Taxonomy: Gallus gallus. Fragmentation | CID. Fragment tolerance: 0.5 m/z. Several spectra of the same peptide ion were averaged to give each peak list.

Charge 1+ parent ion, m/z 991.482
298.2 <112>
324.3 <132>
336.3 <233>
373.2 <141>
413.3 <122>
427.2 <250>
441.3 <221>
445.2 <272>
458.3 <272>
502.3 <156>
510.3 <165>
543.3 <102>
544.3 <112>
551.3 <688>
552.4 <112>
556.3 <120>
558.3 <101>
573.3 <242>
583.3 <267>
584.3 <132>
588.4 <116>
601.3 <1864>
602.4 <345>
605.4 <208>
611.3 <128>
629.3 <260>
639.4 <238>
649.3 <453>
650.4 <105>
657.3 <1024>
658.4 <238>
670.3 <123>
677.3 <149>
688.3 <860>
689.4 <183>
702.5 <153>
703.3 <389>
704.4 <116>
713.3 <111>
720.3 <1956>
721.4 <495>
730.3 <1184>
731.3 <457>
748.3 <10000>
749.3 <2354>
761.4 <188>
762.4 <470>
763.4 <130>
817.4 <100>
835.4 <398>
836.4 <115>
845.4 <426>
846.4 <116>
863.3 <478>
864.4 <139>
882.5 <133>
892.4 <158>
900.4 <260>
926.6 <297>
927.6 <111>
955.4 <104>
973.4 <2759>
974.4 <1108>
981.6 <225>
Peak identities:
* 551.3 = y4
* 552.4 = y4 isotope
* 583.3 = b5-H2O
* 584.3 = b5-H2O isotope
* 601.3 = b5
* 602.4 = b5 isotope
* 688.3 = y5
* 689.4 = y5 isotope
* 720.3 = a6
* 730.3 = b6-H2O
* 731.3 = b6-H2O isotope
* 748.3 = b6
* 749.3 = b6 isotope
* 835.4 = y6
* 836.4 = y6 isotope
* 973.4 = p-H2O
Hits:
1) VGFHC(+57.02)FPK	firm
Molecular formula: C47H66N12O10S; Explained intensity: 67%; Backbone bonds with an ion: 5 of 7; Species: Gallus gallus; Residues whose order the peaks leave open: V1-G2, P7-K8